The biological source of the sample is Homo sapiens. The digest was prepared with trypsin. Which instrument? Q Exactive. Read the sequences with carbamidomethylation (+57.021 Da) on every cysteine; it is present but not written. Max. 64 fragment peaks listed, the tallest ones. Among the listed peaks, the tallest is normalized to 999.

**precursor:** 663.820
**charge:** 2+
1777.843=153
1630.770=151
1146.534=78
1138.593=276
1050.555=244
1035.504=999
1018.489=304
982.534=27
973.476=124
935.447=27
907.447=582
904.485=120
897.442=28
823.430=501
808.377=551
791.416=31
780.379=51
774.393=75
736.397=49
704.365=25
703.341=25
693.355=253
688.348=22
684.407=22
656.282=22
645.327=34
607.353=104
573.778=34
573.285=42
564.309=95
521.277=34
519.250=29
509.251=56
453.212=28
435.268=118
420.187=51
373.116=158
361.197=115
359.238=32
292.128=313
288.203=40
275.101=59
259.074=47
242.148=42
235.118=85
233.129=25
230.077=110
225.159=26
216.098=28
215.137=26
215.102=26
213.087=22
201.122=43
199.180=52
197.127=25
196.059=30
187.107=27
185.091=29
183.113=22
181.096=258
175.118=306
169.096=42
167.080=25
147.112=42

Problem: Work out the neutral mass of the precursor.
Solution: Using (m/z − 1.00728) × 2, the mass is 1325.625 Da.

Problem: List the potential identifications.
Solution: {"YQQVDEEFLR": "99%"}

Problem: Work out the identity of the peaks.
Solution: y8 at 1035.504; y7 at 907.447; y6 at 808.377; b2 at 292.128; y1 at 175.118; y8-NH3 at 1018.489; y5 at 693.355; y3 at 435.268; y4 at 564.309; y9-NH3 at 1146.534; b2-NH3 at 275.101; y8-H2O++ at 509.251; b3 at 420.187; y9-H2O++ at 573.285; y2 at 288.203; y9-NH3++ at 573.778; b4 at 519.250; int(VD-CO) at 187.107; int(VD) at 215.102

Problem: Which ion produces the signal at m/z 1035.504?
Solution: The ion observed at m/z 1035.504 is y8. It represents the last 8 residues (QVDEEFLR), charge 1+.

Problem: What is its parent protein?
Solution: Platelet-derived growth factor receptor beta (PDGFRB, P09619), residues 970 to 979.

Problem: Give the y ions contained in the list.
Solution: y1, y2, y3, y4, y5, y6, y7 and y8.